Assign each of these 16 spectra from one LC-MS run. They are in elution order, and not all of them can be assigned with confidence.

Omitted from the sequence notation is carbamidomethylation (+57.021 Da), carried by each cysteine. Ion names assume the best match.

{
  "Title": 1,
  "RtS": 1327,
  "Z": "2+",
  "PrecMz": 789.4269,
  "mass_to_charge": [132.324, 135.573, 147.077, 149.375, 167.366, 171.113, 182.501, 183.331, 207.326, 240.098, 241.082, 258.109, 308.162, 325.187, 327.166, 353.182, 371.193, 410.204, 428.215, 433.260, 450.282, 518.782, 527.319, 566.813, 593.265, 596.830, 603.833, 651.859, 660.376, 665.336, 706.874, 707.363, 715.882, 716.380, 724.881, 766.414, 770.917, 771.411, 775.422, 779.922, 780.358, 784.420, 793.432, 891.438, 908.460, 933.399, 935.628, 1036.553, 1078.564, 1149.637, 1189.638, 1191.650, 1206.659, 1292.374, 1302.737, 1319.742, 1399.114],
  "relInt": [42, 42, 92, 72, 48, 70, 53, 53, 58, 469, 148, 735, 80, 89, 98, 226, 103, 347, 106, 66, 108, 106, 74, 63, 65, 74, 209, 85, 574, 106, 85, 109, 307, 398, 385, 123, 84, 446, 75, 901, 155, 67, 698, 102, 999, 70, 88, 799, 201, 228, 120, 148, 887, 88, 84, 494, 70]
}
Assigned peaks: 908.460 is y7, 779.922 is parent-H2O^2, 1206.659 is y10, 1036.553 is y8, 258.109 is b2, 793.432 is y6, 660.376 is y11^2, 1319.742 is y11, 240.098 is b2-H2O, 410.204 is b4-H2O, 1149.637 is y9, 353.182 is b3-H2O, 603.833 is y10^2, 241.082 is b2-NH3, 766.414 is b7-H2O, 1189.638 is y10-NH3, 707.363 is b12-NH3^2, 450.282 is y3, 518.782 is y8^2, 428.215 is b4, 371.193 is b3, 891.438 is y7-NH3, 651.859 is y11-NH3^2, 706.874 is b12-H2O^2, 775.422 is y6-H2O, 171.113 is LG internal, 784.420 is b7, 433.260 is y3-NH3, 566.813 is y9-NH3^2
Top hit: EQLGLKDNQTFRK at M+1
Chance of being right: 99%
Monoisotopic mass: 1575.8369 Da
Backbone bonds with an ion: 7 of 12
From protein: Peptidase family M4, thermolysin (Fjoh_0886, A5FLJ5)

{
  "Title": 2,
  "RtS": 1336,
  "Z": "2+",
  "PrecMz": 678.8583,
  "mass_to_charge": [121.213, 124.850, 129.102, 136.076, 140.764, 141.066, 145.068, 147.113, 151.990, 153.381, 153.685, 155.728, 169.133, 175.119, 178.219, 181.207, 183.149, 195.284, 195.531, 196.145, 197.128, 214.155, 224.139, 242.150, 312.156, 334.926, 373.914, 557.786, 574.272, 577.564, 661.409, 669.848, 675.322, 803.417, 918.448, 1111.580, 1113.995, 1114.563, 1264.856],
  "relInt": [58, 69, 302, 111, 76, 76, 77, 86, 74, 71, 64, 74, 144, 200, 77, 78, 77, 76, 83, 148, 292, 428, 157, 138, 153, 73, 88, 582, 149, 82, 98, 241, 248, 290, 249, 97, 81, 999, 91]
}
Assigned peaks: 1114.563 is y9, 557.786 is y9^2, 214.155 is a2, 197.128 is PV internal, 803.417 is y6, 918.448 is y7, 675.322 is y5, 669.848 is parent-NH3^2, 175.119 is y1, 224.139 is b2-H2O, 312.156 is PVD internal, 574.272 is y4, 169.133 is PV-CO internal, 242.150 is b2
Top hit: QLPVDKTHFDR at M+1
Chance of being right: 99%
Monoisotopic mass: 1354.6993 Da
Backbone bonds with an ion: 6 of 10
From protein: Truncated hemoglobins-like protein (Fjoh_1904, A5FIM9)

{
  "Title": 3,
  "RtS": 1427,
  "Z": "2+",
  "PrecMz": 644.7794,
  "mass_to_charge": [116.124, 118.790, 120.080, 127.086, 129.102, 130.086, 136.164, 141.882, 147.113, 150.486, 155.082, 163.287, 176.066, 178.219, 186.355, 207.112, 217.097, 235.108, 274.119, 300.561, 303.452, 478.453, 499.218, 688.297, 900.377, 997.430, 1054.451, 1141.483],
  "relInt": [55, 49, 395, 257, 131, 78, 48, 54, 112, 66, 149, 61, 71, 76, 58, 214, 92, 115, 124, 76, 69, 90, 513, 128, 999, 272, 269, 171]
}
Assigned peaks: 900.377 is y7, 499.218 is y8^2, 120.080 is immonium F, 997.430 is y8, 1054.451 is y9, 127.086 is GP-CO internal, 207.112 is a2, 1141.483 is y10, 155.082 is GP internal, 129.102 is y1-H2O, 688.297 is b7, 274.119 is b3-H2O, 235.108 is b2, 147.113 is y1, 217.097 is b2-H2O, 130.086 is y1-NH3
Top hit: FSGPPDSM[Dioxidation]QYK
Chance of being right: 85%
Monoisotopic mass: 1287.5442 Da
Backbone bonds with an ion: 6 of 10
From protein: Uncharacterized protein (Fjoh_2059, A5FI83)

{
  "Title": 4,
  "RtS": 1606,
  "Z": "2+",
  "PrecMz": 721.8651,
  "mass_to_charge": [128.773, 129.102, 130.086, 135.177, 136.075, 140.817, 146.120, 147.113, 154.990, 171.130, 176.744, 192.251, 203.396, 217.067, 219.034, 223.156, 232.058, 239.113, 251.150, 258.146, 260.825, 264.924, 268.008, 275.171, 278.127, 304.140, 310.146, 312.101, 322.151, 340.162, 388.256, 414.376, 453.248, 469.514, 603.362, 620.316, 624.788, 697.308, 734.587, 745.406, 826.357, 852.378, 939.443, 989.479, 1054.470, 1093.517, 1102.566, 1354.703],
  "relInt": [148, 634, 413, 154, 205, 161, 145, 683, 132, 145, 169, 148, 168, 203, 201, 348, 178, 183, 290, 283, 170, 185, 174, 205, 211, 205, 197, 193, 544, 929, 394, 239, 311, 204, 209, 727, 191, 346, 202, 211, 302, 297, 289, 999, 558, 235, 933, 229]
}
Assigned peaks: 989.479 is y8, 1102.566 is y9, 340.162 is b3, 620.316 is y10^2, 147.113 is y1, 129.102 is y1-H2O, 1054.470 is b9, 322.151 is b3-H2O, 130.086 is y1-NH3, 388.256 is y3, 223.156 is HI-CO internal, 697.308 is b6, 453.248 is b4, 826.357 is b7, 251.150 is HI internal, 939.443 is b8, 258.146 is y2-NH3, 745.406 is y6, 275.171 is y2, 239.113 is TH internal
Top hit: TTHIEDEIDLQK at M+1
Chance of being right: 99%
Monoisotopic mass: 1440.7096 Da
Backbone bonds with an ion: 9 of 11
From protein: NAD(P)H dehydrogenase (Quinone) (Fjoh_4617, A5FB00)

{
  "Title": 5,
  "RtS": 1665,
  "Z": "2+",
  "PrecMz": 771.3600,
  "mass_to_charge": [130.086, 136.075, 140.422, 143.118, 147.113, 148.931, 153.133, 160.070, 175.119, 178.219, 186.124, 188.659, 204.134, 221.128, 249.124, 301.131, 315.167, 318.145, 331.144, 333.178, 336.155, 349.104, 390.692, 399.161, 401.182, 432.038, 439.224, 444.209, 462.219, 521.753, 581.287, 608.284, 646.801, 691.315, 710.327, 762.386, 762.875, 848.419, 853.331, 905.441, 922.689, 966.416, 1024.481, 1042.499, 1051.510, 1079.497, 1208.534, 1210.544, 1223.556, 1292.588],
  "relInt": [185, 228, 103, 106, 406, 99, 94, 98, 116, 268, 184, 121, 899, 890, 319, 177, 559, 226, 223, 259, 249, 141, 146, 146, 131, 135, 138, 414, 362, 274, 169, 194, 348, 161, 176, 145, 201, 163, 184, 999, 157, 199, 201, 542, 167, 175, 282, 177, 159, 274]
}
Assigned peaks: 905.441 is y8, 204.134 is y2, 221.128 is a2, 315.167 is y3-H2O, 1042.499 is y9, 444.209 is y4-H2O, 147.113 is y1, 462.219 is y4, 646.801 is y11^2, 249.124 is b2, 1208.534 is b10, 1292.588 is y11, 521.753 is y9^2, 333.178 is y3, 336.155 is b3, 136.075 is immonium Y, 318.145 is b3-H2O, 331.144 is GCL internal, 1024.481 is y9-H2O, 966.416 is b8, 130.086 is y1-NH3, 186.124 is y2-H2O, 853.331 is b7, 301.131 is YH internal, 1079.497 is b9, 1051.510 is a9, 848.419 is y7
Top hit: TFSYHGCLIEEGK at M+1
Chance of being right: 99%
Monoisotopic mass: 1539.7028 Da
Backbone bonds with an ion: 11 of 12
From protein: 7,8-dihydroneopterin aldolase (Fjoh_1014, A5FL68)

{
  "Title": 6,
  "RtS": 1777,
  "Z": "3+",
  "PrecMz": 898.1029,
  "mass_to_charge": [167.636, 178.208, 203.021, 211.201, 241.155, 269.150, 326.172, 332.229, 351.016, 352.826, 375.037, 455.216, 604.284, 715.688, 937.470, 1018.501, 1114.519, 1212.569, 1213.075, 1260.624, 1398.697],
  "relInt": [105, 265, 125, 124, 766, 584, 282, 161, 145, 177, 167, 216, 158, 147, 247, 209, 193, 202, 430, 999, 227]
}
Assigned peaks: 1260.624 is y11, 241.155 is a2, 269.150 is b2, 1213.075 is y21^2 iso1, 326.172 is b3, 455.216 is b4, 1018.501 is y17^2, 1212.569 is y21^2, 1114.519 is b19-H2O^2, 332.229 is y3
Top hit: [Delta:H(2)C(2)]-IEGETTYAIQYHPEVYHSTDGKK
Chance of being right: 40%

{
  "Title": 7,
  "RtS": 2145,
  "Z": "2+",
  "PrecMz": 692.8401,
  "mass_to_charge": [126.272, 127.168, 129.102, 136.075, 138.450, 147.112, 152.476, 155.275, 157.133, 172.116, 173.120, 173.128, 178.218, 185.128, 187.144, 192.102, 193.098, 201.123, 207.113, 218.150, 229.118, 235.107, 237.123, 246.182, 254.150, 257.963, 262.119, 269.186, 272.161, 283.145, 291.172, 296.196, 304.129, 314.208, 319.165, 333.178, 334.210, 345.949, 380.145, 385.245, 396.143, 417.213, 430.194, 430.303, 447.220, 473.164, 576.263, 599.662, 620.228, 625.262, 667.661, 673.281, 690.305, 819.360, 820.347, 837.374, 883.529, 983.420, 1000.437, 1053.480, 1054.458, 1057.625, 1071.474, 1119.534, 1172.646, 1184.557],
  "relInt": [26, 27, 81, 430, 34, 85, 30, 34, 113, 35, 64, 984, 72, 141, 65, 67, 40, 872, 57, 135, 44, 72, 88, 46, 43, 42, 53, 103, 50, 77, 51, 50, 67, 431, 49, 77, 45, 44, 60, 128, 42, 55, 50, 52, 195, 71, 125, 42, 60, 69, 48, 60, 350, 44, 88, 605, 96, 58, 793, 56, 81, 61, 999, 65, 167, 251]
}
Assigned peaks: 1071.474 is y9, 173.128 is a2, 201.123 is b2, 1000.437 is y8, 837.374 is y7, 314.208 is b3, 136.075 is immonium Y, 690.305 is y6, 1184.557 is y10, 447.220 is y4, 185.128 is IA internal, 218.150 is y2, 385.245 is b4, 576.263 is y5, 157.133 is IA-CO internal, 820.347 is y7-NH3, 147.112 is y1, 129.102 is y1-H2O, 333.178 is y3, 235.107 is AY internal, 473.164 is NEND internal, 673.281 is y6-NH3, 207.113 is AY-CO internal, 262.119 is FN internal, 296.196 is b3-H2O, 430.194 is y4-NH3, 819.360 is y7-H2O
Top hit: SLIAYFNENDAK
Chance of being right: 99%
Monoisotopic mass: 1383.6670 Da
Backbone bonds with an ion: 10 of 11
From protein: Dipeptidyl-peptidase (Fjoh_0416, A5FMW8)

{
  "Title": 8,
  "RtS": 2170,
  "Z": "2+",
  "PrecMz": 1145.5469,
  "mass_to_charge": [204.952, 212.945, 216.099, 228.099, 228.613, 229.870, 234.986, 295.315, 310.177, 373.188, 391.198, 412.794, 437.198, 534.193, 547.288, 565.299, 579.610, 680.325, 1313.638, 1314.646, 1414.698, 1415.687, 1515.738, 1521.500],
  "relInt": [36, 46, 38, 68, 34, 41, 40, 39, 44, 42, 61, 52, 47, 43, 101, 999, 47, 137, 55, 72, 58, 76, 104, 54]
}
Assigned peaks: 565.299 is y5, 680.325 is y6, 1515.738 is y14, 547.288 is y5-H2O, 1314.646 is y12 iso1, 228.099 is b3-H2O, 1414.698 is y13, 1313.638 is y12, 310.177 is y2, 216.099 is NT internal
Top hit: SASGNTSGLTTGTFTNLDPGTYK
Chance of being right: 90%
Monoisotopic mass: 2289.0761 Da
Backbone bonds with an ion: 6 of 22
From protein: SprB (sprB, A1E5U5)

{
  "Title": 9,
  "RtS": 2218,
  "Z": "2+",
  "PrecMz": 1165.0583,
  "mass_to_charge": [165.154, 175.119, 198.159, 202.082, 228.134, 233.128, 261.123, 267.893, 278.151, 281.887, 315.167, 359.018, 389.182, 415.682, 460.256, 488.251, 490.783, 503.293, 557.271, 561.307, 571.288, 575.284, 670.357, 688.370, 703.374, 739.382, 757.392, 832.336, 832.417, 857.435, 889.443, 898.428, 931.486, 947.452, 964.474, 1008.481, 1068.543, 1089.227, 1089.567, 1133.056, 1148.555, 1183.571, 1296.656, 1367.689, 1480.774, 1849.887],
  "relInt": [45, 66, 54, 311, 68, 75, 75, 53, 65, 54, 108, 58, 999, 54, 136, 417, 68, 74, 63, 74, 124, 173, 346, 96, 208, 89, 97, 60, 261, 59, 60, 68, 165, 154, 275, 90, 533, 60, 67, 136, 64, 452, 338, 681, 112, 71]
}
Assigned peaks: 1367.689 is y12, 1068.543 is y9, 1183.571 is y10, 1296.656 is y11, 202.082 is b2, 832.417 is y7, 703.374 is y6, 931.486 is y8, 1133.056 is parent-CH4SO^2, 1480.774 is y13, 315.167 is b3, 503.293 is y4, 898.428 is b9-CH4SO, 228.134 is NI internal, 175.119 is y1
Top hit: SNITGDM[Oxidation]NIAIDHVEGE[Methyl]LTNR
Chance of being right: 85%
Monoisotopic mass: 2328.1016 Da
Backbone bonds with an ion: 12 of 20
From protein: T9SS type A sorting domain-containing protein (Fjoh_3108, A5FF99)

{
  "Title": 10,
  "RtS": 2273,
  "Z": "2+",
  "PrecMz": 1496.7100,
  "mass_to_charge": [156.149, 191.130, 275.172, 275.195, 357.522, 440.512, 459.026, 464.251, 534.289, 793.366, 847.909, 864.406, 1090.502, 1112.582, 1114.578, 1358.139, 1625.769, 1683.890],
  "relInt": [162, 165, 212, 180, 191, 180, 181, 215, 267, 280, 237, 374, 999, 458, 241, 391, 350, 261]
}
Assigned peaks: 1090.502 is y11, 1358.139 is y27^2, 864.406 is y9, 793.366 is y8, 534.289 is y5, 275.172 is y2
Top hit: YLPGLASGQIHGAFCLSEPEAGSDATSQK at M+1
Chance of being right: 60%

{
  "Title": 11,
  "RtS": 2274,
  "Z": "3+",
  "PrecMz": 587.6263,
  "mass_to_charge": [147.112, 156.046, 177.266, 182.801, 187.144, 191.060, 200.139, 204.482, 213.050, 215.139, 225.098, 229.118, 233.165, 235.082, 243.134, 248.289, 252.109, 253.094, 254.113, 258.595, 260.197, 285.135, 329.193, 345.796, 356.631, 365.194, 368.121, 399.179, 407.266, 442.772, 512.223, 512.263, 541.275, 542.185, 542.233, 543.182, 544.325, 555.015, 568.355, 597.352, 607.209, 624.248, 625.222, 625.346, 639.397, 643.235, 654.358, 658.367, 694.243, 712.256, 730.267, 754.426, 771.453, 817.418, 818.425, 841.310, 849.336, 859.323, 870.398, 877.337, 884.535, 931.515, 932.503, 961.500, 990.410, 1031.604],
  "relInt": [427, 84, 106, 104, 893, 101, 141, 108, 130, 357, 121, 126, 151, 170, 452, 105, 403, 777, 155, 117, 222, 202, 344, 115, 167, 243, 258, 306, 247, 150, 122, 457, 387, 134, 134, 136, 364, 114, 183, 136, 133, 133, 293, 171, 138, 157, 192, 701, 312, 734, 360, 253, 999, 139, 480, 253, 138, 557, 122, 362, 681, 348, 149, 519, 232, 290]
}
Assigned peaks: 771.453 is y6, 253.094 is b2, 712.256 is b7-H2O, 658.367 is y5, 884.535 is y7, 859.323 is b8-H2O, 512.263 is LNHF internal, 147.112 is y1, 252.109 is NH internal, 544.325 is y4, 877.337 is b8, 730.267 is b7, 399.179 is NHF internal, 625.222 is b6-H2O, 1031.604 is y8, 368.121 is b3, 754.426 is y6-NH3, 407.266 is y3, 365.194 is LNH internal, 990.410 is b9, 260.197 is y2, 285.135 is HF internal, 235.082 is b2-H2O, 356.631 is b7-H2O^2, 643.235 is b6, 442.772 is y7^2, 849.336 is a8, 542.185 is b5, 225.098 is a2
Top hit: N[Deamidated]HDSSTSFLLNHFLK
Chance of being right: 95%
Monoisotopic mass: 1759.8529 Da
Backbone bonds with an ion: 12 of 14
From protein: Glucose-6-phosphate isomerase (pgi, A5FLZ7)

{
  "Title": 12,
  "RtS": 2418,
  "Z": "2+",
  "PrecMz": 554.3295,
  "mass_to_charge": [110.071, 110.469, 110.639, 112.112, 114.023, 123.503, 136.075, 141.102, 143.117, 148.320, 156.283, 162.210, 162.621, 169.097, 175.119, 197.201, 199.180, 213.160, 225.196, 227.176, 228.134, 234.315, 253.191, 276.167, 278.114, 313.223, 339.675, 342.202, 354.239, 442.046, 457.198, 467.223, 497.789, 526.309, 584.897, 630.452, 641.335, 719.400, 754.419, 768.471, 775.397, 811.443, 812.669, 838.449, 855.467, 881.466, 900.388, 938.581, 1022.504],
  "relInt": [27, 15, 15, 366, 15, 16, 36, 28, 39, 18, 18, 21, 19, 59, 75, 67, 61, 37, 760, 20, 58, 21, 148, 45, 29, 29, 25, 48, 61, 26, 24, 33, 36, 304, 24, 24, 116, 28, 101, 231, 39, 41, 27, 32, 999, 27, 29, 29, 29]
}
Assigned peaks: 855.467 is y7, 225.196 is a2, 112.112 is a1, 526.309 is y4, 253.191 is b2, 641.335 is y5, 754.419 is y6, 175.119 is y1, 354.239 is b3, 276.167 is y2, 467.223 is TLDH internal, 838.449 is y7-NH3, 110.071 is immonium H
Top hit: [Delta:H(2)C(2)]-IITLDHITR
Chance of being right: 60%

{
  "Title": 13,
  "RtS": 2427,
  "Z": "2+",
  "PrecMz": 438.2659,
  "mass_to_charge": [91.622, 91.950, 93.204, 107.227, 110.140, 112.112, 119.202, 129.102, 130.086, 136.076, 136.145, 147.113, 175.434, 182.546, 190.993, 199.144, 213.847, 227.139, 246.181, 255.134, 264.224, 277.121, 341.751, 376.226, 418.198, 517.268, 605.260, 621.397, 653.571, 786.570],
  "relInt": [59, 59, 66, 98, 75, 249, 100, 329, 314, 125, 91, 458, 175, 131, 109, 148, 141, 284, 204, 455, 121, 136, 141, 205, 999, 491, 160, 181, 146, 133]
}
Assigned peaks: 418.198 is b3, 517.268 is b4, 147.113 is y1, 255.134 is b2, 129.102 is y1-H2O, 130.086 is y1-NH3, 227.139 is a2, 112.112 is a1, 376.226 is YVL internal, 246.181 is y2, 621.397 is y5, 136.076 is immonium Y
Top hit: [Delta:H(2)C(2)]-IDYVLVK
Chance of being right: 70%
Could also be: [Delta:H(2)C(2)]-LDYVIVK (confidence 20%)

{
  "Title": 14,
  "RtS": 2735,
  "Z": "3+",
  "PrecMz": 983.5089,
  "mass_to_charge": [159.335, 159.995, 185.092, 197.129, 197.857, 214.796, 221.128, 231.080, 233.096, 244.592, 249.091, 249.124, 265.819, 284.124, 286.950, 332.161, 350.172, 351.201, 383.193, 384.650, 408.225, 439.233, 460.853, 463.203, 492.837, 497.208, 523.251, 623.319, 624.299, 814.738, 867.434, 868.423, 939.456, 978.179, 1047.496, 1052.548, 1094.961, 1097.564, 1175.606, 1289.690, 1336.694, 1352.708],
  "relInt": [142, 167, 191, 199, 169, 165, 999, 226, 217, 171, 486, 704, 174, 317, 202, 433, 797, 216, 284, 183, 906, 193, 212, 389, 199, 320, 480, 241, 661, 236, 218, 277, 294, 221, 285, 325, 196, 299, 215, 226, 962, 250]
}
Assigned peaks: 221.128 is a2, 1336.694 is y13, 408.225 is y4, 350.172 is b3, 249.124 is b2, 624.299 is y6, 523.251 is y5, 332.161 is b3-H2O, 463.203 is b4-H2O, 1052.548 is y10, 284.124 is PDA internal, 1097.564 is b21-H2O^2, 939.456 is y9, 383.193 is PDAV internal, 868.423 is y8, 233.096 is TM internal, 351.201 is y3, 1175.606 is b11
Top hit: TFTMIKPDAVANGH[Oxidation]IGNILAMITN[Deamidated]GGFK
Chance of being right: 60%
Could also be: TFTM[Oxidation]IKPDAVANGHIGNILAMITN[Deamidated]GGFK (confidence 20%); TFTMIKP[Oxidation]DAVANGHIGNILAMITN[Deamidated]GGFK (confidence 10%)
From protein: Nucleoside diphosphate kinase (ndk, A5F9Z6)

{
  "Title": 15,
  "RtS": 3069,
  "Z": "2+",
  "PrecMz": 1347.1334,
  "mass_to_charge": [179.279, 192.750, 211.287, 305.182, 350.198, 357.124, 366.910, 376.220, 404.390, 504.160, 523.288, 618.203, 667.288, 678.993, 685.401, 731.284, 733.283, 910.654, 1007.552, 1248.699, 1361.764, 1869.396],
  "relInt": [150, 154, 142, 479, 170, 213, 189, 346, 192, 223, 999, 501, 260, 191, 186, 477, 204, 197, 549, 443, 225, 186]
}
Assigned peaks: 523.288 is y5, 1007.552 is y10, 618.203 is b5, 305.182 is y3, 731.284 is b6, 1248.699 is y12, 376.220 is y4, 667.288 is b6-CH4SO, 1361.764 is y13, 504.160 is b4, 357.124 is b3
Top hit: CVN[Ammonia-loss]M[Oxidation]NLQDDNEILQSGNLIFAGTK
Chance of being right: 30%
Could also be: CVNM[Oxidation]N[Ammonia-loss]LQDDNEILQSGNLIFAGTK (confidence 5%)

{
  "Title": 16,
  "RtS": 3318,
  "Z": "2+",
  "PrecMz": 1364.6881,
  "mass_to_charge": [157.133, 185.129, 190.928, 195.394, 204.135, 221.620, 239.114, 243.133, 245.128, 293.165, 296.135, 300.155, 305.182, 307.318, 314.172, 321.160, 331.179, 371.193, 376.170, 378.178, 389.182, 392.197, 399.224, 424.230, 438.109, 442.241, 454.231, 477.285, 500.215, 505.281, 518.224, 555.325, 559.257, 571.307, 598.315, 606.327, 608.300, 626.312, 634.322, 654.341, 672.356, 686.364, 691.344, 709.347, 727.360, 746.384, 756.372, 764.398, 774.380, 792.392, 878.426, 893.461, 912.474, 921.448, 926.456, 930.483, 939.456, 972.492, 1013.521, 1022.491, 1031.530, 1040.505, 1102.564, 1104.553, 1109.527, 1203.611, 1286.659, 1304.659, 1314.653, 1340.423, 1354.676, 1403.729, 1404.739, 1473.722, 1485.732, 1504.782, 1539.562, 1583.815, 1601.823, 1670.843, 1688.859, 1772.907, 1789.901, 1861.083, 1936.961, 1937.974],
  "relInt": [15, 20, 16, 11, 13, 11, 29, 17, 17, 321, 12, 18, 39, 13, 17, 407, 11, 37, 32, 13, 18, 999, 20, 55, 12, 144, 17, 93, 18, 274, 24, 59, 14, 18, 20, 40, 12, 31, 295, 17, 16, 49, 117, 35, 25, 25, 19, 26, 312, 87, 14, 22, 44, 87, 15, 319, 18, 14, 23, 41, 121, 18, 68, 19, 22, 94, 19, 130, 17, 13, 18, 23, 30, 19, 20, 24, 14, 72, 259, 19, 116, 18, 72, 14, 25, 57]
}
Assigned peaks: 392.197 is b3, 321.160 is b2, 293.165 is a2, 930.483 is y8, 774.380 is b7-H2O, 634.322 is b5, 505.281 is b4, 1601.823 is y15, 442.241 is y4, 1304.659 is y12, 1031.530 is y9, 691.344 is b6, 1688.859 is y16, 1203.611 is y11, 477.285 is a4, 921.448 is b8-H2O, 792.392 is b7, 1789.901 is y17, 1583.815 is y15-H2O, 1102.564 is y10, 555.325 is y5, 424.230 is y4-H2O, 686.364 is y6, 912.474 is y8-H2O, 1022.491 is b9-H2O, 606.327 is a5, 305.182 is y3, 371.193 is ALEG internal, 376.170 is PFM internal, 626.312 is PFMIH internal, 1404.739 is y13 iso1, 239.114 is HT internal, 764.398 is a7, 727.360 is PFMIHT internal, 1936.961 is y18, 1504.782 is y14, 1403.729 is y13, 1013.521 is y9-H2O, 1109.527 is b10-H2O, 185.129 is AL internal, 399.224 is PTVT internal, 1670.843 is y16-H2O, 1286.659 is y12-H2O, 1772.907 is y17-NH3, 300.155 is LEG internal, 571.307 is PTVTTA internal, 939.456 is b8, 1040.505 is b9, 245.128 is PF internal, 314.172 is ALE internal, 243.133 is LE internal, 157.133 is AL-CO internal, 204.135 is y2, 296.135 is HTG internal
Top hit: [Delta:H(2)C(2)]-FFALEGTFTSPTVTTATPFMIHTGK
Chance of being right: 90%
Monoisotopic mass: 2727.3618 Da
Backbone bonds with an ion: 21 of 24
From protein: Hypothetical lipoprotein (Fjoh_5006, A5F9W8)

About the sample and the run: Sample: Flavobacterium johnsoniae UW101. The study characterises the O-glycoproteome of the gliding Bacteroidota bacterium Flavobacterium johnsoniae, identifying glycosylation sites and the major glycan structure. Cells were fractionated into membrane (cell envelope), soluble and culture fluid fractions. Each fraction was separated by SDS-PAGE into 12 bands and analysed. The sample was digested using trypsin. Instrument = Orbitrap Fusion Lumos.